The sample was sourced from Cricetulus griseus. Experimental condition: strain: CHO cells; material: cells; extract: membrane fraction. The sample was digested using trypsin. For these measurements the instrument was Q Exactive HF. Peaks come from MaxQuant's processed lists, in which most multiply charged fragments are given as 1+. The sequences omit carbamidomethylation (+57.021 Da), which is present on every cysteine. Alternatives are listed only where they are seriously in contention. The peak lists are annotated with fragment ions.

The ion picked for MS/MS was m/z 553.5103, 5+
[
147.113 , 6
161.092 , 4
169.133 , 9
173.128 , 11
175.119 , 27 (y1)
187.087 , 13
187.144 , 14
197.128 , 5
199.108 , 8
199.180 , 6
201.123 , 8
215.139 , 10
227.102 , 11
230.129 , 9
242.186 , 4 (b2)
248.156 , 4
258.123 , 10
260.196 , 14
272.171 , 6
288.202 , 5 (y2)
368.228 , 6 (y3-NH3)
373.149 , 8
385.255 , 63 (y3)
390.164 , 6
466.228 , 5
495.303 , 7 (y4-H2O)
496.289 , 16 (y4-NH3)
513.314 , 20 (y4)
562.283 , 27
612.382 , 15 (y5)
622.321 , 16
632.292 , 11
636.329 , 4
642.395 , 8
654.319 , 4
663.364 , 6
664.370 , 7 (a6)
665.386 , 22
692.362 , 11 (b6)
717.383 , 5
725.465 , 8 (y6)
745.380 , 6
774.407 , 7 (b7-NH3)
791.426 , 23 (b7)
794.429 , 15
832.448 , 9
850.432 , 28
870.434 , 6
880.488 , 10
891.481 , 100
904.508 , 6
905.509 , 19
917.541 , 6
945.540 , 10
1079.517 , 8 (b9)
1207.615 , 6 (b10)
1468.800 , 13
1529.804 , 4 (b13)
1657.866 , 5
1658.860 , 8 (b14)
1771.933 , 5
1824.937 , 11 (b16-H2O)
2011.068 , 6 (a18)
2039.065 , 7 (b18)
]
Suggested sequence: KLSYAEVCQKPPKEPSPVLVQPLR
Match probability: 99%
Molecular formula: C125H207N33O35S
Theoretical neutral mass: 2762.5153 Da
Mass error: -0.1 ppm
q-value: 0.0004
Taxon: Cricetulus griseus
Measured neutral mass: 2762.515 Da
Order not shown by the fragments: K1-L2, S3-E6, C8-Q9, P11-K13, P15-V18